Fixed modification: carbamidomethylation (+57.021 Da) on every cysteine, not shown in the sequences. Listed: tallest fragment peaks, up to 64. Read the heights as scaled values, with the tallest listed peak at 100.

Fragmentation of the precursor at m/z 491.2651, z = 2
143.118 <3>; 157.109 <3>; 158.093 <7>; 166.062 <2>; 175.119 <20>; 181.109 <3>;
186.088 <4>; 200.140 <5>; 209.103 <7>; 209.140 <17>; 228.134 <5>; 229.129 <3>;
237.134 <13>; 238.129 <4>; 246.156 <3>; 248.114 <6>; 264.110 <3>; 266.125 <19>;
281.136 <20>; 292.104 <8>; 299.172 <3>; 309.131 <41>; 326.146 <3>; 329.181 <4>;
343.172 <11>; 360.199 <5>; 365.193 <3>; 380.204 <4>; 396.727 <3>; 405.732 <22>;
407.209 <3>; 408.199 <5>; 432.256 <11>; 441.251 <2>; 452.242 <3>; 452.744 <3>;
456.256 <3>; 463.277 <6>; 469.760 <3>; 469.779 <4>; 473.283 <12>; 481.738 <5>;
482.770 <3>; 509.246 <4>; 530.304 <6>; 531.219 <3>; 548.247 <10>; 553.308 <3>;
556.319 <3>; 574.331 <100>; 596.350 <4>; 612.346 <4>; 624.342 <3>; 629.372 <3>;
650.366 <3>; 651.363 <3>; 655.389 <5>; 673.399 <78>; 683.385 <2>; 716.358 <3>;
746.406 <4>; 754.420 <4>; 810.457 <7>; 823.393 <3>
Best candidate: [Carbamyl]-GAHVTINAR 99%
Modifications: carbamylation on the N-terminus
Elemental formula: C40H68N16O13
Matched intensity: 74%
From protein: Drebrin-like protein (DBNL, Q9UJU6)
Location: 110-118
Species: Homo sapiens
Precursor neutral mass: 980.516 Da
Order taken from the database: none
Peak labels:
143.118 <3> <?>; 157.109 <3> <y1-18>; 158.093 <7> <y1-17>; 166.062 <2> <?>; 175.119 <20> <y1>; 181.109 <3> <internal AH-28>;
186.088 <4> <internal NA>; 200.140 <5> <internal IN-28>; 209.103 <7> <internal AH>; 209.140 <17> <internal HV-28>; 228.134 <5> <internal IN>; 229.129 <3> <y2-17>;
237.134 <13> <internal HV>; 238.129 <4> <?>; 246.156 <3> <y2>; 248.114 <6> <?>; 264.110 <3> <?>; 266.125 <19> <?>;
281.136 <20> <a3>; 292.104 <8> <?>; 299.172 <3> <internal INA>; 309.131 <41> <b3>; 326.146 <3> <?>; 329.181 <4> <internal TIN>;
343.172 <11> <y3-17>; 360.199 <5> <y3>; 365.193 <3> <?>; 380.204 <4> <a4>; 396.727 <3> <y7-18(2+)>; 405.732 <22> <y7(2+)>;
407.209 <3> <?>; 408.199 <5> <b4>; 432.256 <11> <?>; 441.251 <2> <y8(2+)>; 452.242 <3> <?>; 452.744 <3> <?>;
456.256 <3> <y4-17>; 463.277 <6> <?>; 469.760 <3> <?>; 469.779 <4> <?>; 473.283 <12> <y4>; 481.738 <5> <?>;
482.770 <3> <?>; 509.246 <4> <b5>; 530.304 <6> <?>; 531.219 <3> <?>; 548.247 <10> <?>; 553.308 <3> <?>;
556.319 <3> <y5-18>; 574.331 <100> <y5>; 596.350 <4> <?>; 612.346 <4> <?>; 624.342 <3> <?>; 629.372 <3> <?>;
650.366 <3> <?>; 651.363 <3> <?>; 655.389 <5> <y6-18>; 673.399 <78> <y6>; 683.385 <2> <?>; 716.358 <3> <?>;
746.406 <4> <?>; 754.420 <4> <?>; 810.457 <7> <y7>; 823.393 <3> <?>

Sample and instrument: The biological material was derived from Homo sapiens. Recorded for this sample: clinical group: histologically normal; time: adult; material: monocytes; extract: basic reversed-phase peptide fractionation; method: basic reversed-phase fractionation, LTQ Orbitrap Elite; fraction: 24. Cleaved with trypsin. Precursors were fragmented using HCD.